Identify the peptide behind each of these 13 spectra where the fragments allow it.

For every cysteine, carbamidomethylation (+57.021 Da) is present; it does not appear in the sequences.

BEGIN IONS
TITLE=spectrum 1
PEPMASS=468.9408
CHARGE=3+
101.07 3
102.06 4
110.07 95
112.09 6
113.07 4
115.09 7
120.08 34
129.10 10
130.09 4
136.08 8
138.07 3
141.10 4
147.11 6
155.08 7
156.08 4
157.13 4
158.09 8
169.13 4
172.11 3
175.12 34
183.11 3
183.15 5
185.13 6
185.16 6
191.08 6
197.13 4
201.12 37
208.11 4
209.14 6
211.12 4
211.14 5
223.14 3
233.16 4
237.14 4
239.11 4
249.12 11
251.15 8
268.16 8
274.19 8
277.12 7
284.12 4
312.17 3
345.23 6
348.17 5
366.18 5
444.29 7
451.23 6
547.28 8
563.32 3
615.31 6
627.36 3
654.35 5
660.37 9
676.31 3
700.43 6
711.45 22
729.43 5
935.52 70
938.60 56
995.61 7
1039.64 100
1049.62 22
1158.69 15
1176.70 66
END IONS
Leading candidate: DIHTARPGIVIGR
Estimated probability: 0.99
Interpreted peaks: y1 = 175.12, y3 = 345.23, y4 = 444.29, y7 = 711.45, y9 = 938.60, y10 = 1039.64, y11 = 1176.70, b3 = 366.18, y1-NH3 = 158.09, y11-H2O = 1158.69, b3-H2O = 348.17, a2 = 201.12, int(PG) = 155.08, int(HT-CO) = 211.12, int(HT) = 239.11, int(IH) = 251.15, int(PGI) = 268.16, imm(H) = 110.07, imm(R-NH3) = 112.09

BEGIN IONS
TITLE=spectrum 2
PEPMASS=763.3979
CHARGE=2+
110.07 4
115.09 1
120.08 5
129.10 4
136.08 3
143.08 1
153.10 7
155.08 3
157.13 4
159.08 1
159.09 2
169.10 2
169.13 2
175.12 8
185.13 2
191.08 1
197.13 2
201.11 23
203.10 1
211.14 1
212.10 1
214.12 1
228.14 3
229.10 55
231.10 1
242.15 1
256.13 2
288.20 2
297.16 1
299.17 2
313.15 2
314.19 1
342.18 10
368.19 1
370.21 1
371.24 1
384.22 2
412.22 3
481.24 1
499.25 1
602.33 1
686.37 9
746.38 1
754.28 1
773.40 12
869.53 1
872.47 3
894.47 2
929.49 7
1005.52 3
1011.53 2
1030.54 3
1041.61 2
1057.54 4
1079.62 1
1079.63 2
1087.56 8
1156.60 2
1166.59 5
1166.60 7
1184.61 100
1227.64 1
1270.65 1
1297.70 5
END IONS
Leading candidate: PMIPGTGVSPMSPVR
Estimated probability: 0.90
Interpreted peaks: y1 = 175.12, y3 = 371.24, y6 = 686.37, y7 = 773.40, y8 = 872.47, y9 = 929.49, y10 = 1030.54, y11 = 1087.56, y12 = 1184.61, y13 = 1297.70, b2 = 229.10, b3 = 342.18, y12-H2O = 1166.60, a2 = 201.11, a3 = 314.19, int(PG) = 155.08, int(GT) = 159.08, int(PV-CO) = 169.13, int(PV) = 197.13, int(IP) = 211.14, int(PGT) = 256.13, int(PGTG) = 313.15, int(PGTGV) = 412.22, int(PGTGVS) = 499.25

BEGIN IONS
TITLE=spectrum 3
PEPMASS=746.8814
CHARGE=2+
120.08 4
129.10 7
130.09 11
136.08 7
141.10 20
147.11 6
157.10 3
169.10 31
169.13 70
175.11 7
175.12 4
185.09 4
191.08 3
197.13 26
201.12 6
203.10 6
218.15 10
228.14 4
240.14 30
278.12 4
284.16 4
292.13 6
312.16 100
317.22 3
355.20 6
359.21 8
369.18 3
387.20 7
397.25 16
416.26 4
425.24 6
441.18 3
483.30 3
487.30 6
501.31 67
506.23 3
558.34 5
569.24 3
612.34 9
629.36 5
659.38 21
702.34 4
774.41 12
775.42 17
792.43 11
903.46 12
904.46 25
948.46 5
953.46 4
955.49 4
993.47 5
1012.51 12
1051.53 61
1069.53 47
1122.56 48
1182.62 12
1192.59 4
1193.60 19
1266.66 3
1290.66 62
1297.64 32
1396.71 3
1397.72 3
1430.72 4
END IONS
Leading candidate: TTPAAFEDTAAQLR with an M+1 precursor
Estimated probability: 0.90
Interpreted peaks: y1 = 175.12, y3 = 416.26, y4 = 487.30, y5 = 558.34, y6 = 659.38, y7 = 774.41, y8 = 903.46, b2 = 203.10, b2-H2O = 185.09, a2 = 175.11, imm(F) = 120.08, y7 13C = 775.42, y8 13C = 904.46

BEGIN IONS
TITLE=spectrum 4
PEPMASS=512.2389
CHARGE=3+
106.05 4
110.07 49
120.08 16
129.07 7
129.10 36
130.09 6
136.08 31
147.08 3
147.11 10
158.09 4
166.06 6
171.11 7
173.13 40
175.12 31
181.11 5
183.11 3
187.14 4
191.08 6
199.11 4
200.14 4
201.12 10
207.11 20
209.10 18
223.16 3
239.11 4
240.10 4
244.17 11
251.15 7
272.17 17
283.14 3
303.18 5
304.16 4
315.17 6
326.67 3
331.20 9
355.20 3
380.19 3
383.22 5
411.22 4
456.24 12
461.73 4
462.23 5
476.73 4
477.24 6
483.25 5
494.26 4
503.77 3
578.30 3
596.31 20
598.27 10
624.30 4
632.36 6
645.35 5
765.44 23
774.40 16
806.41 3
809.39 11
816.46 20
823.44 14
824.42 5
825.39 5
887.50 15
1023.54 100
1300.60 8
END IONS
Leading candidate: AYFNSPEKN[Deamidated]GNHR
Estimated probability: 0.50
Close rivals: anything else (0.50)
Interpreted peaks: y1 = 175.12, y4 = 483.25, y5 = 598.27, y8^2 = 476.73, y11 = 1300.60, y1-NH3 = 158.09, a2 = 207.11, int(PEK) = 355.20, imm(H) = 110.07, imm(F) = 120.08, imm(Y) = 136.08

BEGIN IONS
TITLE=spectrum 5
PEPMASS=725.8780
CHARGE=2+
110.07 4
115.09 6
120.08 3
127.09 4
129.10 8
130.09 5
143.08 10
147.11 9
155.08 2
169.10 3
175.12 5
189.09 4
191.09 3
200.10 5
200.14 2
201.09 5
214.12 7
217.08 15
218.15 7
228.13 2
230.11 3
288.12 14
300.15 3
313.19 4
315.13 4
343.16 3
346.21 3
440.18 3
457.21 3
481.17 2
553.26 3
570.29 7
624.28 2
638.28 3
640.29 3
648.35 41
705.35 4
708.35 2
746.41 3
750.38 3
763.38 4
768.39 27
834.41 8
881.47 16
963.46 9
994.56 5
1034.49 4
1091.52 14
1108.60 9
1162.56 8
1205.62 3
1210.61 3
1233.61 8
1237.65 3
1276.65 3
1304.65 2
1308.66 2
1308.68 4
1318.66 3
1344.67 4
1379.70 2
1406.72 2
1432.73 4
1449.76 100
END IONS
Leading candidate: no confident match

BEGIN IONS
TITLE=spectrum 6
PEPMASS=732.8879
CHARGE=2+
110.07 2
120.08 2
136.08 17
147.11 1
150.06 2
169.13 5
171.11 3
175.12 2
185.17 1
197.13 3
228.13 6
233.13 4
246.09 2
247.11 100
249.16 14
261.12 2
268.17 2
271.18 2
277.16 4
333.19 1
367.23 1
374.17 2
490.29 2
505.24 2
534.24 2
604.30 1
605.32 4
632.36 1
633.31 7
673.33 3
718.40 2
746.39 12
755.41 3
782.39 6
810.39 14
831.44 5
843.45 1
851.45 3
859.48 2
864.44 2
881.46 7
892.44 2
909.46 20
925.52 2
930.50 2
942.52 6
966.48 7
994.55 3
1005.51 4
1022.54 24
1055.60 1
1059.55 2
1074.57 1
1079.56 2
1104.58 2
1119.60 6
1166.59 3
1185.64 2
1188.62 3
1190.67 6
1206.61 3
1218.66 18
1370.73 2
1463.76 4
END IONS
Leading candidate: LGGASIDFVDTIEK
Estimated probability: 0.90
Interpreted peaks: y1 = 147.11, y4 = 490.29, y5 = 605.32, y7 = 851.45, y8 = 966.48, y9 = 1079.56, y10 = 1166.59, b2 = 171.11, b3 = 228.13, imm(F) = 120.08

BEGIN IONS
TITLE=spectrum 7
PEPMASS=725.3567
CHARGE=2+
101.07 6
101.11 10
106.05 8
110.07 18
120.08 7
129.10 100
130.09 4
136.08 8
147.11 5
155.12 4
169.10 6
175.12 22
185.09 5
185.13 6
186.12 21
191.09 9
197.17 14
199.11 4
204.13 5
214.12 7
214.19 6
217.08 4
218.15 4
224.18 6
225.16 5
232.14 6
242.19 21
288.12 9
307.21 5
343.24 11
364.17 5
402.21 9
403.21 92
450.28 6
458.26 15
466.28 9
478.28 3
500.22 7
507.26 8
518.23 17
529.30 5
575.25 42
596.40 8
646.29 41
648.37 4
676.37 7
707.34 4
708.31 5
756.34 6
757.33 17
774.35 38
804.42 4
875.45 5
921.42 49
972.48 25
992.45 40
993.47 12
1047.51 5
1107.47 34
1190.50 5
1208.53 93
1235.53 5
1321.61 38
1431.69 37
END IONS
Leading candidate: KLTDAFQAGN[Deamidated]GNGR
Estimated probability: 0.99
Interpreted peaks: y1 = 175.12, y2 = 232.14, y4 = 403.21, y5 = 518.23, y6 = 575.25, y7 = 646.29, y8 = 774.35, y9 = 921.42, y10 = 992.45, y11 = 1107.47, y12 = 1208.53, y13 = 1321.61, b2 = 242.19, b3 = 343.24, b4 = 458.26, b5 = 529.30, b6 = 676.37, b7 = 804.42, b10 = 1047.51, y8-NH3 = 757.33, b2-H2O = 224.18, b2-NH3 = 225.16, a1 = 101.11, a2 = 214.19, int(TD) = 217.08, int(TDA) = 288.12, imm(Q) = 101.07, imm(F) = 120.08

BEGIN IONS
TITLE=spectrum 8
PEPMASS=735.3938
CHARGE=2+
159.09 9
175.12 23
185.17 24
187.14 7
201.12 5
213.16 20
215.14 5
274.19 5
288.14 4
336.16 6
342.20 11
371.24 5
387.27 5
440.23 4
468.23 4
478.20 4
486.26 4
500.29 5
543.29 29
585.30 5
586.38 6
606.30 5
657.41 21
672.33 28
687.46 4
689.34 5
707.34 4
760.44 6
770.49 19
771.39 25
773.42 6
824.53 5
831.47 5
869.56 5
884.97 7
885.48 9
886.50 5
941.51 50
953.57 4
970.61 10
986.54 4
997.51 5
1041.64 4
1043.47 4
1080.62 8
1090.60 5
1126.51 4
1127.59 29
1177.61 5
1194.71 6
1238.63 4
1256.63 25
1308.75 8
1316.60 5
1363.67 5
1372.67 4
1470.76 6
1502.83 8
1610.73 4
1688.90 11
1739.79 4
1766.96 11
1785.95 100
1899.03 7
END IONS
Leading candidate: LVEWGLVEGPVDR with an M+1 precursor
Estimated probability: 0.99
Interpreted peaks: y1 = 175.12, y4 = 486.26, y5 = 543.29, y6 = 672.33, y9 = 941.51, y10 = 1127.59, y11 = 1256.63, b2 = 213.16, b3 = 342.20, b5 = 585.30, y11-H2O = 1238.63, a2 = 185.17, imm(W) = 159.09

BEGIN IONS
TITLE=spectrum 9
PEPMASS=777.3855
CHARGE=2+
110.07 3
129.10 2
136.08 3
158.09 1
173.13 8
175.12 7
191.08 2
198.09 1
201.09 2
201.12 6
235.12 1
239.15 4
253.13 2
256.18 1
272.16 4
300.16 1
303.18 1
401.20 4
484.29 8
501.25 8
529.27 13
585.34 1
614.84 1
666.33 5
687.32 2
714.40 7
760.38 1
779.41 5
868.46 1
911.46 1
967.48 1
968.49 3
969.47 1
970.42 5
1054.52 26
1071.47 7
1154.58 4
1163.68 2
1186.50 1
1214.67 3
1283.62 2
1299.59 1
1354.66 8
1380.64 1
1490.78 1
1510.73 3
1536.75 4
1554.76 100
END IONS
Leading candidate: TVAEVSGMLHPQER
Estimated probability: 0.90
Interpreted peaks: y1 = 175.12, y4 = 529.27, y5 = 666.33, y6 = 779.41, y8 = 967.48, y9 = 1054.52, b2 = 201.12, b3 = 272.16, b4 = 401.20, y1-NH3 = 158.09, a2 = 173.13, int(VAE) = 300.16, imm(H) = 110.07

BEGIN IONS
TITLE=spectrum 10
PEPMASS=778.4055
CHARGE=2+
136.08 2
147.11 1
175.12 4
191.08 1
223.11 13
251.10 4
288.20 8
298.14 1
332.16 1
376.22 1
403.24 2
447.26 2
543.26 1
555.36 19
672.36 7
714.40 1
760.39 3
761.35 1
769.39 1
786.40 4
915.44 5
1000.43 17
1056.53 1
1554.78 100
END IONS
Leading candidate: AAAERGEEADPVLAR with an M+1 precursor
Estimated probability: 0.60
Close rivals: anything else (0.40)
Interpreted peaks: y1 = 175.12, y5 = 555.36, y10 = 1056.53, b10 = 1000.43, p-NH3^2 = 769.39, p = 1554.78

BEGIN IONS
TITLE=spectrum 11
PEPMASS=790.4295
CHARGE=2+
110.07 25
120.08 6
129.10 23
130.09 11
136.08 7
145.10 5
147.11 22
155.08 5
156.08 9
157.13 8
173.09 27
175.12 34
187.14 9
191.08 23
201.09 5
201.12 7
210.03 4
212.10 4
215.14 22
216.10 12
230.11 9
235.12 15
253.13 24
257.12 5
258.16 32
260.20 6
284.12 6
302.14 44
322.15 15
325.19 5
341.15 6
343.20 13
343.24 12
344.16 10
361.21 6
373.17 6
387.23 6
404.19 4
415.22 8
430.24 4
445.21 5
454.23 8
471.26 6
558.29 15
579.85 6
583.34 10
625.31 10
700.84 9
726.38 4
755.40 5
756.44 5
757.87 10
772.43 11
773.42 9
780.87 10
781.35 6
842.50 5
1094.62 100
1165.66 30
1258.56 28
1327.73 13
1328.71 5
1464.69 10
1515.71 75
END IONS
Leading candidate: TAEIAPIQLRPHPH
Estimated probability: 0.90
Interpreted peaks: y1 = 156.08, y2 = 253.13, y9 = 1094.62, y10 = 1165.66, y10^2 = 583.34, b2 = 173.09, b3 = 302.14, b4 = 415.22, y2-H2O = 235.12, b2-H2O = 155.08, b3-H2O = 284.12, a2 = 145.10, a4 = 387.23, imm(H) = 110.07

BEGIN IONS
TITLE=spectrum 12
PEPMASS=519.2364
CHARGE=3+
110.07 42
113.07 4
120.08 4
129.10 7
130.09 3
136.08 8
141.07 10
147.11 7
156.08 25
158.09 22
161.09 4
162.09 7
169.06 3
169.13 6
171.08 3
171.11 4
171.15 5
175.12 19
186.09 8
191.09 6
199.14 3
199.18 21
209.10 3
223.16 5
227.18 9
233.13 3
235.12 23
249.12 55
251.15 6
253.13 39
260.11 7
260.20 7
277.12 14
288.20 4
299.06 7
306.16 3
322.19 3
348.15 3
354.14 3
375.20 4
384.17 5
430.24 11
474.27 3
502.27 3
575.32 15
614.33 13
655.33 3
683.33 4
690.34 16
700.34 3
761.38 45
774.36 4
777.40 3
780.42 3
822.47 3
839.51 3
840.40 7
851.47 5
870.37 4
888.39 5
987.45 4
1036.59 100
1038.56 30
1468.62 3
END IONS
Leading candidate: NANSAYHDTVVMPH
Estimated probability: 0.45
Close rivals: anything else (0.55)
Interpreted peaks: y1 = 156.08, y2 = 253.13, y3 = 384.17, b2 = 186.09, y2-H2O = 235.12, b2-NH3 = 169.06, a2 = 158.09, int(HDT) = 354.14, imm(H) = 110.07, imm(Y) = 136.08

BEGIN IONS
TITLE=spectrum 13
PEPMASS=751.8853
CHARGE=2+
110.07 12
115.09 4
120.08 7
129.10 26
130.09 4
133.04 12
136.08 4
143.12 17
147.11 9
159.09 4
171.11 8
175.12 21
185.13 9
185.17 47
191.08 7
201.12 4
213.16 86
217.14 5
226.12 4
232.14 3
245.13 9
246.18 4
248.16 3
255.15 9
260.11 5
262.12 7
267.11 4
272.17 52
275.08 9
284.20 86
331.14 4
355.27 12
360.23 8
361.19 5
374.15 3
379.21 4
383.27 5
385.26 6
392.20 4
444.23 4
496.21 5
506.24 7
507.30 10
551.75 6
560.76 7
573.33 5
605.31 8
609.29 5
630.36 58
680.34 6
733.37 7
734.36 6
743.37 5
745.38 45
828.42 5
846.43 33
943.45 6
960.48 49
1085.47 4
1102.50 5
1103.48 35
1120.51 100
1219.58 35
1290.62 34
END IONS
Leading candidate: VLAVCNTN[Deamidated]GSTIPR
Estimated probability: 0.99
Interpreted peaks: y1 = 175.12, y2 = 272.17, y3 = 385.26, y5 = 573.33, y6 = 630.36, y7 = 745.38, y8 = 846.43, y9 = 960.48, y10 = 1120.51, y10^2 = 560.76, y11 = 1219.58, y12 = 1290.62, b2 = 213.16, b3 = 284.20, b4 = 383.27, y2-NH3 = 255.15, y8-H2O = 828.42, y9-NH3 = 943.45, y10-H2O = 1102.50, y10-NH3 = 1103.48, y10-H2O^2 = 551.75, a2 = 185.17, a4 = 355.27, p-NH3^2 = 743.37, int(AV-CO) = 143.12, int(AV) = 171.11, int(LA) = 185.13, int(VC) = 260.11, int(CN) = 275.08, int(AVC) = 331.14, int(VCN) = 374.15, int(LAVC) = 444.23, imm(C(cam)) = 133.04

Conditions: Sample organism: Streptomyces rimosus subsp. rimosus. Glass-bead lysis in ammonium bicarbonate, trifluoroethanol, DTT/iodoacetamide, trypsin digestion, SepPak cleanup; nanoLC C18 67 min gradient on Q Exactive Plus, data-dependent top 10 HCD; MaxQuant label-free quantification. Proteins were proteolysed with trypsin. Peaks come from MaxQuant's processed lists, in which most multiply charged fragments are given as 1+.